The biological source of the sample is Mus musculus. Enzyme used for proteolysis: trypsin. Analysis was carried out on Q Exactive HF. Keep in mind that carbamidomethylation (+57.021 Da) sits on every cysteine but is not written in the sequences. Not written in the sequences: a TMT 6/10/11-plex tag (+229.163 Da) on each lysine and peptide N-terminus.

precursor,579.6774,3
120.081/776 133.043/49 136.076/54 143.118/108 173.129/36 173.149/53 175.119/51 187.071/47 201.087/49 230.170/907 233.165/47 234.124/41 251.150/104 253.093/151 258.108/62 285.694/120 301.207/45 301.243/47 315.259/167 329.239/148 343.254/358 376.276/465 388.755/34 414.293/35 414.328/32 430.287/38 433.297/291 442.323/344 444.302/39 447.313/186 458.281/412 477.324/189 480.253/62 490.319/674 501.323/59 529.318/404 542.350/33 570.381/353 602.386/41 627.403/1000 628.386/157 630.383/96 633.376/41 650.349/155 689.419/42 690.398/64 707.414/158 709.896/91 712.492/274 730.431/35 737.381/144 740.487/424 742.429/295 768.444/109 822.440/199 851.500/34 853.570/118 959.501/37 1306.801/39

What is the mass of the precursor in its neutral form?
It is 1736.010 Da, since (m/z − 1.00728) × 3 gives that value.

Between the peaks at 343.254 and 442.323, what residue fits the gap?
With a residue mass of 99.068, valine (V) matches the gap of 99.069.

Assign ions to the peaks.
120.081 is imm. F, 133.043 is imm. C(cam), 230.170 is whole tag, 315.259 is a1, 343.254 is b1, 376.276 is y1, 414.328 is a2, 433.297 is y2, 442.323 is b2, 490.319 is y3, 570.381 is b3, 627.403 is b4, 650.349 is y4, 712.492 is a5, 737.381 is y5, 740.487 is b5, 853.570 is b6

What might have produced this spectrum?
LVQGILFSCGGK
Posterior probability: 99%
Close rivals: -

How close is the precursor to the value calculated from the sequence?
Error in ppm: +2.5 (calculated m/z 579.6760).